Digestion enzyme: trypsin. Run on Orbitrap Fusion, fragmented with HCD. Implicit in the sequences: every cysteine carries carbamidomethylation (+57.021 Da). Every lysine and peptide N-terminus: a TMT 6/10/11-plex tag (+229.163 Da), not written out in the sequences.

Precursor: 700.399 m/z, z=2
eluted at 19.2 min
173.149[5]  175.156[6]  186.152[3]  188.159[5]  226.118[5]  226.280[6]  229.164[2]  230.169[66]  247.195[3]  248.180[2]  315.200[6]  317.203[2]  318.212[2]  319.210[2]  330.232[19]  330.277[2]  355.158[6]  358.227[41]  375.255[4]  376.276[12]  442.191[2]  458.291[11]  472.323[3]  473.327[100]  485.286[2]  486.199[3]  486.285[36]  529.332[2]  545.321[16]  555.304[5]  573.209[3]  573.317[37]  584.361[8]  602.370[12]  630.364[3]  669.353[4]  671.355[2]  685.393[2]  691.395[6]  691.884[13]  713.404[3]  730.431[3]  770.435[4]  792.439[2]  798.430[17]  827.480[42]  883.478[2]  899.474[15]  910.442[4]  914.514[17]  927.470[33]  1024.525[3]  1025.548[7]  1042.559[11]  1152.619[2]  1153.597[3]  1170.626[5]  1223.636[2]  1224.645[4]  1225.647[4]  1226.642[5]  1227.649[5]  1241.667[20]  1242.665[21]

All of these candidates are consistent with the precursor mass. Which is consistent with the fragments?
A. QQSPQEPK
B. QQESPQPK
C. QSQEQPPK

Final answer: A, QQSPQEPK. b and y ions with a match: 13 for A, 8 for B and 8 for C.

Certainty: 99%
Labelled peaks: 226.12 int. PQ; 230.17 tag ion; 330.23 a(1); 355.16 int. PQE; 358.23 b(1); 376.28 y(1); 442.19 int. SPQE; 458.29 a(2); 473.33 y(2); 486.29 b(2); 545.32 a(3); 555.30 b(3)-18; 573.32 b(3); 584.36 y(3)-18; 602.37 y(3); 691.40 parent-18^2; 691.88 parent-17^2; 713.40 y(4)-17; 730.43 y(4); 770.44 a(5); 798.43 b(5); 827.48 y(5); 899.47 a(6); 910.44 b(6)-17; 914.51 y(6); 927.47 b(6); 1024.53 b(7); 1025.55 y(7)-17; 1042.56 y(7)